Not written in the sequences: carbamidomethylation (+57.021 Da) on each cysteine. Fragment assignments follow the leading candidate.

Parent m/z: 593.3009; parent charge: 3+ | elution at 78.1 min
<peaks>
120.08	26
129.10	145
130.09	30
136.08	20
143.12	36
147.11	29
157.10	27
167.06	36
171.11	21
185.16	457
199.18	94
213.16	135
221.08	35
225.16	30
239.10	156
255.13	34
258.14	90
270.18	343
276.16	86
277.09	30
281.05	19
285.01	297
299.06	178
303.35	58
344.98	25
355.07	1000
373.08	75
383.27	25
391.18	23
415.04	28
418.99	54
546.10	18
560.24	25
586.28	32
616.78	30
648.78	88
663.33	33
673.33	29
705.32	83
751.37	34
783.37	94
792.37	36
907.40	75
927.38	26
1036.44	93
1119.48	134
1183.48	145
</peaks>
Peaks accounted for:
ion	m/z
y1-H2O	129.10
y1-NH3	130.09
y1	147.11
a2	185.16
b2	213.16
y2-H2O	258.14
b3	270.18
y2	276.16
int. IGVL	383.27
y3	391.18
y11-CH4SO++	616.78
y11++	648.78
y6	663.33
y12-CH4SO++	673.33
y12++	705.32
y14-CH4SO++	751.37
y14++	783.37
y7	792.37
y8	907.40
y9	1036.44
y10-CH4SO	1119.48
y10	1183.48
Candidate sequences:
  VIGVLIM(ox)EDESGKDEK: 0.99
Precursor error: -0.4 ppm
Intensity explained: 48%
Cleavages seen: 12 of 15
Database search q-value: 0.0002
Protein match: Inorganic pyrophosphatase (ppa, B9L9V2)
Location: 88-103
Precursor neutral mass: 1776.881 Da

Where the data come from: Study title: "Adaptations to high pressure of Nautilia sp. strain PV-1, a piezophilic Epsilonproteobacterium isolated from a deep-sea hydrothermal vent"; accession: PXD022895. Taxonomy: Nautilia sp. PV-1. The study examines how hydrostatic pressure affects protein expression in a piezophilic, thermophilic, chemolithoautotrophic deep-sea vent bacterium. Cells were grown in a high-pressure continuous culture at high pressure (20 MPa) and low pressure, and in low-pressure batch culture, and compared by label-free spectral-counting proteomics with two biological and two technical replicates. Sample details: strain: PV-1; material: cells; genome: NZ_CP026530. Proteolysis was carried out with trypsin. Measured on Q Exactive HF.